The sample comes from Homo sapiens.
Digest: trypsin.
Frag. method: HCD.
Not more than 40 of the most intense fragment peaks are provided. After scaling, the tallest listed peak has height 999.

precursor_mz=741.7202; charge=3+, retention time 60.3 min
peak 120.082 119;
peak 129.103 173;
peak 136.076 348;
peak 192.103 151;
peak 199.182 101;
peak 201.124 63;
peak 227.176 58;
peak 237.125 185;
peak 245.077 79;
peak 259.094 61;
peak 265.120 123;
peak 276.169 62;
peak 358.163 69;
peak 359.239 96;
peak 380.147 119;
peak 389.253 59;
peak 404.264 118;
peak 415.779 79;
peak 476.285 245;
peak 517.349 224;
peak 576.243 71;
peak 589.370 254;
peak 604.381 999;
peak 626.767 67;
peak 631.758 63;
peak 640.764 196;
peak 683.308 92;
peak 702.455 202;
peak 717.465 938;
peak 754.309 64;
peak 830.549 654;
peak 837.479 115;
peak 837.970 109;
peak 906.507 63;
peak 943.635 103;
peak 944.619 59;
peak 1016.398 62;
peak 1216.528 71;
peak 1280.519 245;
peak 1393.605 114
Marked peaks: y5 at 604.381 | y6 at 717.465 | y7 at 830.549 | imm Y at 136.076 | b10 at 1280.519 | y4 at 517.349 | b10²⁺ at 640.764 | a2 at 237.125 | y1-H2O at 129.103 | b2 at 265.120 | imm F at 120.082 | b3 at 380.147 | y3 at 404.264 | b11 at 1393.605 | y8 at 943.635 | int(IL-CO) at 199.182 | y6²⁺ at 359.239 | y7²⁺ at 415.779 | int(DE) at 245.077 | b10-CH4SO at 1216.528 | b9²⁺ at 576.243 | int(DEI) at 358.163 | b10-H2O²⁺ at 631.758 | int(LS) at 201.124 | int(IL) at 227.176
Best hit: YTDFKM(ox)FSDEILLSLTRK
ID confidence: 0.99
Chemical formula: C101H159N23O31S; Precursor error: +4.3 ppm; Explained intensity: 76%; Cleavages seen: 9 of 17; Neutral mass: 2222.139 Da; Order not shown by the fragments: Y1-T2, F4-D9, T16-K18